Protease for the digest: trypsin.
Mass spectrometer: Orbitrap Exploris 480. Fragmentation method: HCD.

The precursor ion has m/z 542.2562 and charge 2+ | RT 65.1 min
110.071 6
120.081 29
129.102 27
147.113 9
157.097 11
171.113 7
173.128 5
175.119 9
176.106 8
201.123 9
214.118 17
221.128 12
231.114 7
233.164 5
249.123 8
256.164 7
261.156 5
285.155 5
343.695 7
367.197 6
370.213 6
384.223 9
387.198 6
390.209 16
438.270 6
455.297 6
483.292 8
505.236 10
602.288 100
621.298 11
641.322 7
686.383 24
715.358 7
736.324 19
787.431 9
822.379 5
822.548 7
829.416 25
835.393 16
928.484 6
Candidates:
1) FTVDAYPDR: 0.99
Modified residues: none
Error: -5.0 ppm
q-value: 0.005
Fragment assignments:
175.12,y1
387.20,y3
621.30,y5
736.32,y6
835.39,y7
249.12,b2
231.11,b2-H2O
221.13,a2
120.08,imm(F)